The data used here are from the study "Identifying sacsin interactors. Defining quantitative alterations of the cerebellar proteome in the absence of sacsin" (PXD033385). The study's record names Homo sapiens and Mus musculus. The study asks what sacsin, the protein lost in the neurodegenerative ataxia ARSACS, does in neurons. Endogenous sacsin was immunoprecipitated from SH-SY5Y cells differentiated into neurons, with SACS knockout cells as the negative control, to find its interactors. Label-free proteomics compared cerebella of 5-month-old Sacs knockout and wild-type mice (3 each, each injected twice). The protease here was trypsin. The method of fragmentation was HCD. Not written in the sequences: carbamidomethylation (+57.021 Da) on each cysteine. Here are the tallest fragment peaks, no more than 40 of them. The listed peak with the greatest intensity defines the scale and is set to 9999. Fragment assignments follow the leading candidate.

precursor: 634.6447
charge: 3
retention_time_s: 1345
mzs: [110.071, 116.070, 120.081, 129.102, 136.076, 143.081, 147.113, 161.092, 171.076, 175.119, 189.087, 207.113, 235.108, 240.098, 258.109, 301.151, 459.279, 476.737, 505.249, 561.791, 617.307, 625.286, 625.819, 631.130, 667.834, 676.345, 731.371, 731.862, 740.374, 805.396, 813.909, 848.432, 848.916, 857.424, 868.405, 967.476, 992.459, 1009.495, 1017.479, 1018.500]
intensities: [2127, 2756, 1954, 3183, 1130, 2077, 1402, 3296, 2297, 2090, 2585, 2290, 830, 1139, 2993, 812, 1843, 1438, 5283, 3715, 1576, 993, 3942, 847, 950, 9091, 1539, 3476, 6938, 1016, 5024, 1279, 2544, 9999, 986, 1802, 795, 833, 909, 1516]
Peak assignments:
110.07	immonium H
120.08	immonium F
161.09	a2
171.08	b2-H2O
175.12	y1
189.09	b2
207.11	internal SF-CO
235.11	internal SF
258.11	b3-H2O
459.28	y4
476.74	y9++
505.25	y10++
561.79	y11++
617.31	y12-NH3++
625.82	y12++
667.83	y13-NH3++
676.35	y13++
731.37	y14-H2O++
731.86	y14-NH3++
740.37	y14++
805.40	y15-NH3++
813.91	y15++
848.92	y16-NH3++
857.42	y16++
992.46	y10-NH3
1009.50	y10
Candidates, best first:
- STSFQTQLGPSGHDAGRR - confident, 99%
Matched intensity: 79% | Bond coverage: 10 of 17 | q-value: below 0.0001 | Observed mass: 1900.912 Da | Stretches of unproven order: S1-T2, P10-D14, A15-R17